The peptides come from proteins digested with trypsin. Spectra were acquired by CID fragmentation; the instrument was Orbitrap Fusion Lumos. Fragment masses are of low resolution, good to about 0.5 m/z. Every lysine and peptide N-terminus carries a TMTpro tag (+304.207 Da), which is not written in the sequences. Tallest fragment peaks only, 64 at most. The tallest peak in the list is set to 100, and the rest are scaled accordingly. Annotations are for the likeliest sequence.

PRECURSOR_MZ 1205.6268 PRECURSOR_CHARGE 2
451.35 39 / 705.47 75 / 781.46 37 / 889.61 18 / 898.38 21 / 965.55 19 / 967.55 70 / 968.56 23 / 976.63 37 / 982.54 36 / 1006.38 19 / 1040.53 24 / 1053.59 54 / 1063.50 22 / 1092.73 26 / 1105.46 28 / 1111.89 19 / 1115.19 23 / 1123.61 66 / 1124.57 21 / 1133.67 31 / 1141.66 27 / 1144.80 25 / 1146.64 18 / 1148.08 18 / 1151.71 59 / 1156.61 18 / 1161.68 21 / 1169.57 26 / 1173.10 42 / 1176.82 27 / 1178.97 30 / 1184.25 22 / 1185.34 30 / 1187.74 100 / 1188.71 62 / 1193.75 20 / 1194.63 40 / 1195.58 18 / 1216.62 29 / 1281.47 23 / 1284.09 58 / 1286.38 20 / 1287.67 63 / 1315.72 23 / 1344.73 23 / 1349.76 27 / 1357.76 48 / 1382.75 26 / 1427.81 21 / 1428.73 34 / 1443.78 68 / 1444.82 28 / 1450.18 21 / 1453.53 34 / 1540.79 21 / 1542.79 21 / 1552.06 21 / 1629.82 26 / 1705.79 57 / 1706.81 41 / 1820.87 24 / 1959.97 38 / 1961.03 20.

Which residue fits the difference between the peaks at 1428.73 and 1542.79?
The distance between the peaks is 114.06, which fits the residue mass of asparagine (N), 114.04.

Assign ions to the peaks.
[(451.35, "y1"), (781.46, "y4"), (967.55, "y5"), (1123.61, "y7"), (1194.63, "y8"), (1357.76, "y9"), (1428.73, "y10"), (1542.79, "y11"), (1705.79, "y12"), (1820.87, "y13"), (705.47, "b4"), (982.54, "b6"), (1053.59, "b7"), (1216.62, "b8"), (1287.67, "b9"), (1344.73, "b10"), (1443.78, "b11"), (1629.82, "b12"), (1959.97, "b15"), (965.55, "b6-NH3"), (968.56, "y5 13C"), (1124.57, "y7 13C"), (1195.58, "y8 13C"), (1444.82, "b11 13C"), (1706.81, "y12 13C"), (1961.03, "b15 13C")]

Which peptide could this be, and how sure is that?
SVVDYNAYAGVWSQDK (0.99)

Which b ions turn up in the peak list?
b4, b6, b7, b8, b9, b10, b11, b12 and b15.

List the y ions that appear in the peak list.
y1, y4, y5, y7, y8, y9, y10, y11, y12 and y13.

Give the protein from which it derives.
YTH domain-containing family protein 3 (YTHDF3, Q7Z739), residues 481 to 496.

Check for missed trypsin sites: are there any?
No missed cleavages.